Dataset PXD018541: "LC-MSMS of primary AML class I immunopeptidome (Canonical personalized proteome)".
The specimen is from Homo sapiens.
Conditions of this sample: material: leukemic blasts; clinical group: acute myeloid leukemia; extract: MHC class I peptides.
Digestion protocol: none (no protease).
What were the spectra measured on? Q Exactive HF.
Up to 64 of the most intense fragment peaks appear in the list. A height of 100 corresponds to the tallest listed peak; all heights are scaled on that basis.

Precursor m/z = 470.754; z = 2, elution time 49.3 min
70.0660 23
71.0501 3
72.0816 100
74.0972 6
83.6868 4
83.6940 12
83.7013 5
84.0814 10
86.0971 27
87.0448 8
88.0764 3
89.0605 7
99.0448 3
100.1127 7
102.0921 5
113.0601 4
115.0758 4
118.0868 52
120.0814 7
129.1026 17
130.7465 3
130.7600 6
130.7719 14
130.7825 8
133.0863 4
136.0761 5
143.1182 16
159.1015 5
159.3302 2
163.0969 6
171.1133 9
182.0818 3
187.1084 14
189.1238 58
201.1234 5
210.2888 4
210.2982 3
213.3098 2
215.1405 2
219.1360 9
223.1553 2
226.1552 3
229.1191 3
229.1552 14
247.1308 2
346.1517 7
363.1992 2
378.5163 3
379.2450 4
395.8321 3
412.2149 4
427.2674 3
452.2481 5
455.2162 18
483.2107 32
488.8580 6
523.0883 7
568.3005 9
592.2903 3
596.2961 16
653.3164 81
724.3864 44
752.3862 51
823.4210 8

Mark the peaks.
- y1, 118.0868
- y2, 189.1238
- b3, 346.1517
- b4, 483.2107
- b5, 596.2961
- b6, 653.3164
- b7, 752.3862
- b8, 823.4210
- b8^2+, 412.2149
- y2-H2O, 171.1133
- a4, 455.2162
- a5, 568.3005
- a7, 724.3864
- P immonium, 70.0660
- V immonium, 72.0816
- L/I immonium, 86.0971

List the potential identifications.
(-17.03)-QPHHIGVAV [0.99]